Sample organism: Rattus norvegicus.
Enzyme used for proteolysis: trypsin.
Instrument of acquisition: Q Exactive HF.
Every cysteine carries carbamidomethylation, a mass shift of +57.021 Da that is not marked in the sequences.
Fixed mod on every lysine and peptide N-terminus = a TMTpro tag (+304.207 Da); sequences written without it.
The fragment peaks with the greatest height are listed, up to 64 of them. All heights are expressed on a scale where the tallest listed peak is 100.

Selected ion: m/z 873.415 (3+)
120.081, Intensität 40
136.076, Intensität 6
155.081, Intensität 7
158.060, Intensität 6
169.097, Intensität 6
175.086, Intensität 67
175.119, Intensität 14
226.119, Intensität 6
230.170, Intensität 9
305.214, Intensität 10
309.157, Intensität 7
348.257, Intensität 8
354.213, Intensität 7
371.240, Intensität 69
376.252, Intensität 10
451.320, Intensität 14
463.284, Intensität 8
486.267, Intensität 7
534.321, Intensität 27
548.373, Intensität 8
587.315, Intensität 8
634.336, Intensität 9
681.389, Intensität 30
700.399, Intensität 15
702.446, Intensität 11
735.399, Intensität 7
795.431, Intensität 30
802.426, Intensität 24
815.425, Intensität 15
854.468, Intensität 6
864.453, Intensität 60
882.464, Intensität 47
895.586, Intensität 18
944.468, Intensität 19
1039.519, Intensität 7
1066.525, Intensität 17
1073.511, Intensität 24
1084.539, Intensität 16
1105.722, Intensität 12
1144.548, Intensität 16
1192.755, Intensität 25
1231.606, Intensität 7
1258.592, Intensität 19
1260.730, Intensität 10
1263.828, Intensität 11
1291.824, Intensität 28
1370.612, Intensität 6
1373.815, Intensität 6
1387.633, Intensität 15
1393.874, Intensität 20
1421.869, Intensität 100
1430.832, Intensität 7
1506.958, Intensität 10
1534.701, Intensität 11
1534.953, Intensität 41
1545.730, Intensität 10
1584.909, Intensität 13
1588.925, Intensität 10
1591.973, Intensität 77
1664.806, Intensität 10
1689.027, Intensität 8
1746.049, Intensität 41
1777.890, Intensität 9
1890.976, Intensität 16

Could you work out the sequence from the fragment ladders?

Neutral mass 2617.223 Da (precursor m/z 873.415, 3+).

Beginning at water plus a proton (19.018), read the y ions from the C-terminus:
y1 175.119: +156.101 = R
y3 371.240: +196.121 = maybe P + V; order not shown
y4 486.267: +115.027 = D
y5 587.315: +101.048 = T
y6 700.399: +113.084 = L/I
y7 815.425: +115.026 = D
y8 944.468: +129.043 = E
y9 1073.511: +129.043 = E
y10 1144.548: +71.037 = A
y11 1258.592: +114.044 = N
y12 1387.633: +129.041 = E
y13 1534.701: +147.068 = F
Delta mass, final y ion to intact peptide (MH+): 1083.53 = an unassigned stretch

b series, N-terminal residue first, counted from a proton (1.007):
b1 376.252: +375.245 = A with the terminal +304.21
b2 463.284: +87.032 = S
b3 534.321: +71.037 = A
b4 681.389: +147.068 = F
b5 795.431: +114.042 = N
b6 882.464: +87.033 = S
b? 1084.539: +202.075 = maybe A + M, or D + S; order not shown
b? 1231.606: +147.067 = F
b? 1545.730: +314.124 = maybe Q + W; order not shown

These singly charged ions give only part of the sequence: ASAFNS[202.075]FENAEEDLTD[196.121]R. L stands for leucine or isoleucine, which have the same mass.

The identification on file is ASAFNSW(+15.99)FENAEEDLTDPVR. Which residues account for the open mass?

W(+15.99) accounts for the 202.075 gap (calc. 202.074).
PV accounts for the 196.121 gap (calc. 196.121).
Total: 2617.226 Da calculated, 2617.223 Da from the precursor.

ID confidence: probable
Peaks accounted for: Imm-F (120.081) | y1+ (175.119) | tag ion (305.214) | a1+ (348.257) | y3-NH3+ (354.213) | y3+ (371.240) | b1+ (376.252) | b2+ (463.284) | y4+ (486.267) | b3+ (534.321) | y5+ (587.315) | b4+ (681.389) | y6+ (700.399) | b5+ (795.431) | y7+ (815.425) | a6+ (854.468) | b6-H2O+ (864.453) | b6+ (882.464) | y8+ (944.468) | b7-H2O+ (1066.525) | y9+ (1073.511) | b7+ (1084.539) | y10+ (1144.548) | b8+ (1231.606) | y11+ (1258.592) | y12-NH3+ (1370.612) | y12+ (1387.633) | y13+ (1534.701) | b11+ (1545.730)